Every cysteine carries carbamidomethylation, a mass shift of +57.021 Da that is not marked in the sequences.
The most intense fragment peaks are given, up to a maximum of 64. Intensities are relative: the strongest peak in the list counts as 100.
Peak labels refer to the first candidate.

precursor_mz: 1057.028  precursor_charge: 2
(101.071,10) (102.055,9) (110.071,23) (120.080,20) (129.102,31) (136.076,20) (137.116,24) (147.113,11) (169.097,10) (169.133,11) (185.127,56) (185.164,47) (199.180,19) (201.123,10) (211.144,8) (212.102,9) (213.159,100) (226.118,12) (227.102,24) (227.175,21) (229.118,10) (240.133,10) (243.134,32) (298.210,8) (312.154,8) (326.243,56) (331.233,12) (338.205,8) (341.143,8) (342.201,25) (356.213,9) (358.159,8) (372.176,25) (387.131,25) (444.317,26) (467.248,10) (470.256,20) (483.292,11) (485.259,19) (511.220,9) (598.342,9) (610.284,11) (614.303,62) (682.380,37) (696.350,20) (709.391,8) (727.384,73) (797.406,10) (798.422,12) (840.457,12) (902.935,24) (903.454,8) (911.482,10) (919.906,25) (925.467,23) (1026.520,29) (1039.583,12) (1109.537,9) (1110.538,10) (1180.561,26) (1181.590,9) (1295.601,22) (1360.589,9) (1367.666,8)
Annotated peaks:
185.127 → y1 +R(+10.01)
298.210 → y2 +L
483.292 → y4 +NA
682.380 → y6 +AQ
797.406 → y7 +D
925.467 → y8 +Q
1026.520 → y9 +T
213.159 → b2 +LV
326.243 → b3 +I
1367.666 → b13-CH4SO
185.164 → a2
342.201 → int. ILD
358.159 → int. LDE
101.071 → immonium Q
102.055 → immonium E
Peptide: LVILDEADAM(+15.99)TQDAQNALR(+10.01) (near certain)
PTMs: oxidation on M10 and a heavy SILAC label on R19
Monoisotopic mass: 2112.0397 Da
Bond coverage: 9 of 18
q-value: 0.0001
Protein match: Replication factor C subunit 5 (RFC5, P40937)
Protein positions: 121-139
Residues the ladder does not order: L1-V2, L4-M10, A14-Q15, N16-A17

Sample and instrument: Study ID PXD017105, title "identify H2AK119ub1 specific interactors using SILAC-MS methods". The sample material stems from Homo sapiens. Sample conditions: strain: HEK293T; material: nuclear extract pull-down; extract: mononucleosome pull-down, in-gel digest; bait: H2AK119ub1 mononucleosome and unmodified H2A mononucleosome mixed. The peptides come from proteins digested with trypsin. The instrument in this experiment was Q Exactive; ions were fragmented by HCD.